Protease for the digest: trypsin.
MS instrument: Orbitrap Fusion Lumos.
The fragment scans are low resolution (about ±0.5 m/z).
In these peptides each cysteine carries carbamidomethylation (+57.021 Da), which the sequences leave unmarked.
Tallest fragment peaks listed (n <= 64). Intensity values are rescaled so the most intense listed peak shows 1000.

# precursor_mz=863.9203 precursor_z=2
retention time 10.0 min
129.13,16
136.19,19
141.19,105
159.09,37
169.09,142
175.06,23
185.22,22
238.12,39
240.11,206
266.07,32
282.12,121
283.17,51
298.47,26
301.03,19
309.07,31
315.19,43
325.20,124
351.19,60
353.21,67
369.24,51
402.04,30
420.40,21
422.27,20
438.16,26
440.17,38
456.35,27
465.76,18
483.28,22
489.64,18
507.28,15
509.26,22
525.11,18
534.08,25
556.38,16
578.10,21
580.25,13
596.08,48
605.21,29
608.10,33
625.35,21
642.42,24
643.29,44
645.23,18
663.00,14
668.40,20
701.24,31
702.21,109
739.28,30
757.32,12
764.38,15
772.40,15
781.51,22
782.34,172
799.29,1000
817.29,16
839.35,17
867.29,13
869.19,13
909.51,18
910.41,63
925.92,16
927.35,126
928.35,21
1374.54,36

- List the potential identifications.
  {"APALSSSWQPPANMNR": "firm, 99%"}

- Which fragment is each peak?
  - 141.19: a2
- 159.09: W immonium
- 169.09: b2
- 175.06: y1
- 240.11: b3
- 325.20: a4
- 353.21: b4
- 402.04: y3-H2O
- 440.17: b5
- 509.26: b6-H2O
- 534.08: y4
- 605.21: y5
- 702.21: y6
- 782.34: b8-H2O or y7-NH3
- 799.29: y7
- 927.35: y8
- 928.35: b9
- 1374.54: y12